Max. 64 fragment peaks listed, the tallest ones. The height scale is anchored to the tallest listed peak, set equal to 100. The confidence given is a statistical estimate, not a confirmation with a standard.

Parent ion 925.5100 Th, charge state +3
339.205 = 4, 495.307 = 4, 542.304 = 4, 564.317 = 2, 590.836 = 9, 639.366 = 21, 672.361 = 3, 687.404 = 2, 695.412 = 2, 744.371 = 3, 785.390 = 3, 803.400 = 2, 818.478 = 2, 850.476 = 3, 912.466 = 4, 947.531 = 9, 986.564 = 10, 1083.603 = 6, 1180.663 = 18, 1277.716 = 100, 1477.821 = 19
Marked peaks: y12 = 1277.716, y12++ = 639.366, y14 = 1477.821, y11 = 1180.663, y9 = 986.564, y11++ = 590.836, y10 = 1083.603, b4-H2O = 339.205, y10++ = 542.304, b8-H2O = 785.390, b7 = 672.361, b8 = 803.400, y6 = 687.404
Putative peptide: AALTSLDMPLQGVSLPPPLADKVEPSK [90%]
Monoisotopic mass: 2773.4936 Da | Precursor mass error: +5.3 ppm | Cleavages seen: 8 of 26 | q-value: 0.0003 | Measured neutral mass: 2773.508 Da | Order taken from the database: A1-D7, P9-V13, S14-L15, L19-D21, K22-K27

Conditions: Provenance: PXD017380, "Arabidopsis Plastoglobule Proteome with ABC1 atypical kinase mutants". Source species: Arabidopsis thaliana. Sample details: strain: Col-0; time: 2.5 weeks growth; medium: soil, 16 hour photoperiod. The protease here was trypsin. Instrument for these spectra: Q Exactive.